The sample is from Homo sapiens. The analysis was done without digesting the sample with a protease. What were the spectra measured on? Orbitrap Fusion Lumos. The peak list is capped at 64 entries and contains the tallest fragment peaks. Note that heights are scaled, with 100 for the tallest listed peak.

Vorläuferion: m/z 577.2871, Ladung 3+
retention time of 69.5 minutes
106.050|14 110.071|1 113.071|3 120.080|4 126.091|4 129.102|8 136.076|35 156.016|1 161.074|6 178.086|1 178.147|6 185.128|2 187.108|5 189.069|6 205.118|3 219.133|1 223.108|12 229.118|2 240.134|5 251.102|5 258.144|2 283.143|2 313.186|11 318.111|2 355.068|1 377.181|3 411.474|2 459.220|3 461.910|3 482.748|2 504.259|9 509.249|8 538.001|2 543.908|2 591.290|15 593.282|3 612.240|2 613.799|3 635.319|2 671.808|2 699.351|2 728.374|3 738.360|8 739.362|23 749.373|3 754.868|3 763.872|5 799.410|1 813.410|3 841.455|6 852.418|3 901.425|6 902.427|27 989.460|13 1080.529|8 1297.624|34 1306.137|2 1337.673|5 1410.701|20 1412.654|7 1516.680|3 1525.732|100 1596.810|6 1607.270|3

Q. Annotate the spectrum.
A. y1 +S = 106.050; y2 +V = 205.118; y5 +ALD = 504.259; b2 +GM = 189.069; b3 +E = 318.111; b8++ = 482.748; b10++ +DF = 613.799; b11 +A = 1297.624; b12 +L = 1410.701; b13 +D = 1525.732; y2-H2O = 187.108; a2 = 161.074; internal AL = 185.128; internal LD = 229.118; internal EK-H2O = 240.134; internal EK = 258.144; imm F = 120.080

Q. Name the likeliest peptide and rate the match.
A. GMEKFKDKDFALDVS, 0.99

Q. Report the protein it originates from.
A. Discoidin domain-containing receptor 2 (DDR2, Q16832), residues 584 to 598.

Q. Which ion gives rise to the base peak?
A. m/z 1525.732 is labelled b13, which refers to the first 13 residues (GMEKFKDKDFALD), charge 1+.

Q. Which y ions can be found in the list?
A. y1, y2 and y5.

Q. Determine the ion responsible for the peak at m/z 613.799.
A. What appears at m/z 613.799 is b10++, namely the first 10 residues (GMEKFKDKDF), charge 2+.